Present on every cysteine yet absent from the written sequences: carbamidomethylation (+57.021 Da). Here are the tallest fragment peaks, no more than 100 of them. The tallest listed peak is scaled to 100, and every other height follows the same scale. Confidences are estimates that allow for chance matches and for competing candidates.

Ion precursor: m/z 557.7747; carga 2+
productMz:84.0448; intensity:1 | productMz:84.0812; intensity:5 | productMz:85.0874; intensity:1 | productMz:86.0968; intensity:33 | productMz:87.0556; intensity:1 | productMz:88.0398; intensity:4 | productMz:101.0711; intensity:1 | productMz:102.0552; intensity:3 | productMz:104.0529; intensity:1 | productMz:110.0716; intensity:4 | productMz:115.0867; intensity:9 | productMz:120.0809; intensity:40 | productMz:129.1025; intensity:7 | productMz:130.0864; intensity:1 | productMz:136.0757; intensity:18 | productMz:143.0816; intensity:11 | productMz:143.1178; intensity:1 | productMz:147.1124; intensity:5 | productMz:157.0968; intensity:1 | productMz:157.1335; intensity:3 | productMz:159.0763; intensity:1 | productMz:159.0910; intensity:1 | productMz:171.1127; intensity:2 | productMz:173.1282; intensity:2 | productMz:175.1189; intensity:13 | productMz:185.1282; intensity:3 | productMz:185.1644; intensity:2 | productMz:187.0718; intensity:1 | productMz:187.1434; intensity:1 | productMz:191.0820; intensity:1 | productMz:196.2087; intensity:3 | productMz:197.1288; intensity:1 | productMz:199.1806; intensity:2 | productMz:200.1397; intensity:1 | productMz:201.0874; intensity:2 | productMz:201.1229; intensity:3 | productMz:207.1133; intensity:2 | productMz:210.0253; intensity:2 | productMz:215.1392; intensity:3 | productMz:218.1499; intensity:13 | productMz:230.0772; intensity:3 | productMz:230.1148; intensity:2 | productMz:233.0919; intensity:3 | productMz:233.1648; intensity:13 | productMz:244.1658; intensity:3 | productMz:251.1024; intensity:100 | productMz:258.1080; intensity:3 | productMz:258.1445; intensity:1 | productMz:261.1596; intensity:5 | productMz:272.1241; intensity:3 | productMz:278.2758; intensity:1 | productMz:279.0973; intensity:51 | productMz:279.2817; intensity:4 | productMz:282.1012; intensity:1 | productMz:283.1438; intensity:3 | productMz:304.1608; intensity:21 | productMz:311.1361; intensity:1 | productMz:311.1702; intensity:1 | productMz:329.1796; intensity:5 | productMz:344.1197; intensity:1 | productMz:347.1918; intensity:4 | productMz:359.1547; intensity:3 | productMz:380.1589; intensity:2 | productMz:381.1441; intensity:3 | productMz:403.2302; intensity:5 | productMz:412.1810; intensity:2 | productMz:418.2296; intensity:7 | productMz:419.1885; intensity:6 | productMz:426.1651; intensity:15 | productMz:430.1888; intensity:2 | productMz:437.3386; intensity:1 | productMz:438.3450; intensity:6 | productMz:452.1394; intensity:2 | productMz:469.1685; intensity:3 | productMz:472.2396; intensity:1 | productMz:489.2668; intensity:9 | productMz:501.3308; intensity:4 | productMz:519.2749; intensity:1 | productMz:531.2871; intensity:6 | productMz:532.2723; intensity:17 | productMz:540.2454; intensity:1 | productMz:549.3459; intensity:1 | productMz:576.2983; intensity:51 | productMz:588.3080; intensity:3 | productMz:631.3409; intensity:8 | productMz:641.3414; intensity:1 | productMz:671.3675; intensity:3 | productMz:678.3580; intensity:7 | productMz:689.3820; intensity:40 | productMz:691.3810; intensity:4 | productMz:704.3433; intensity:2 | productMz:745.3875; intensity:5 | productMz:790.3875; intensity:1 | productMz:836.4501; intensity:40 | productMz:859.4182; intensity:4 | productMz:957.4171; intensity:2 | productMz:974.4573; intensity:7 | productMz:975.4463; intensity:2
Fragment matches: 251.1024 [a2] | 279.0973 [b2] | 576.2983 [y6] | 836.4501 [y8] | 120.0809 [imm(F)] | 689.3820 [y7] | 86.0968 [imm(L/I)] | 136.0757 [imm(Y)] | 426.1651 [b3] | 218.1499 [y2] | 233.1648 [FL-CO internal] | 143.0816 [AA internal] | 489.2668 [y5] | 115.0867 [AA-CO internal] | 129.1025 [y1-H2O] | 418.2296 [y4] | 84.0812 [imm(K-NH3)] | 261.1596 [FL internal] | 147.1124 [y1] | 329.1796 [y3-H2O] | 88.0398 [a1] | 347.1918 [y3] | 201.1229 [y2-NH3] | 283.1438 [YF-CO internal] | 359.1547 [SAAE internal] | 272.1241 [AAE internal] | 671.3675 [y7-H2O] | 102.0552 [imm(E)] | 201.0874 [AE internal] | 230.1148 [SAA internal] | 311.1361 [YF internal] | 159.0763 [SA internal] | 84.0448 [imm(E-H2O)] | 200.1397 [y2-H2O] | 130.0864 [y1-NH3] | 472.2396 [y5-NH3]
Best match: DYFLSAAEAK
Confidence in the match: very high
Formula: C51H75N11O17
Calculated monoisotopic mass: 1113.5342 Da
Backbone bonds with an ion: 8 of 9
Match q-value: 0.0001
Protein match: Probable ATP-dependent Clp protease proteolytic subunit 3 (clpP3, P74467)
Residues: 176-185
Measured neutral mass: 1113.535 Da
Stretches of unproven order: D1-Y2

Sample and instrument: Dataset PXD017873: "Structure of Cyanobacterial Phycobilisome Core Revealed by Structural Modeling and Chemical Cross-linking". Derived from Synechocystis sp. PCC 6803 substr. GT-S. The peptides come from proteins digested with trypsin. Instrument: Q Exactive HF.